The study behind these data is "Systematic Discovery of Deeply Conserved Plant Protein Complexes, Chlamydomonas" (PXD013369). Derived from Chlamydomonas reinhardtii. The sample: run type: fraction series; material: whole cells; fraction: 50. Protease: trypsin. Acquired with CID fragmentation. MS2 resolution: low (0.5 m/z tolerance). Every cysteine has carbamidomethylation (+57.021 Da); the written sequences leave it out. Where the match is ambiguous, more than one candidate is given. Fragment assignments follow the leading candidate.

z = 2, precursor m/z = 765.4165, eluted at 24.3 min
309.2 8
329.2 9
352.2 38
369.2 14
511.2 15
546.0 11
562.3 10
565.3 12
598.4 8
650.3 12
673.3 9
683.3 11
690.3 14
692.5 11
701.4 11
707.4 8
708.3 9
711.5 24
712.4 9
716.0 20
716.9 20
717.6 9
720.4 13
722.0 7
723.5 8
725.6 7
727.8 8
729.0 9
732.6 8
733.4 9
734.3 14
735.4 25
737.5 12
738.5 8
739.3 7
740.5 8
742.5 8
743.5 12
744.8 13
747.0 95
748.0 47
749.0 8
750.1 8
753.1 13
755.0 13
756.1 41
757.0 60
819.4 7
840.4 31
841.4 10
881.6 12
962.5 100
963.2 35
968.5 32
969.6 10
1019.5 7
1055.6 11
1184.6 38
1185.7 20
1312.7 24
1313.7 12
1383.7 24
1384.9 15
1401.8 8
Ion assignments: {"precursor-H2O++": 756.1, "b10": 1184.6, "b8": 968.5, "b7": 840.4, "b11": 1312.7, "b6": 711.5, "b12": 1383.7, "b10 isotope": 1185.7, "b4": 511.2, "b12 isotope": 1384.9, "y6": 690.3, "b11 isotope": 1313.7, "b9": 1055.6, "b12++": 692.5, "b8 isotope": 969.6, "y5": 562.3, "b7 isotope": 841.4, "y6-NH3": 673.3, "y3-NH3": 329.2, "b6 isotope": 712.4, "b5": 598.4, "y7": 819.4, "y9": 1019.5}
Matches:
1. RILQSIEQSEQAK - 0.99
Theoretical neutral mass: 1528.8209 Da
Mass error: -1.6 ppm
Cleavages seen: 9 of 12
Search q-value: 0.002
Taxon: Chlamydomonas reinhardtii
Cleavage: one end was not made by the enzyme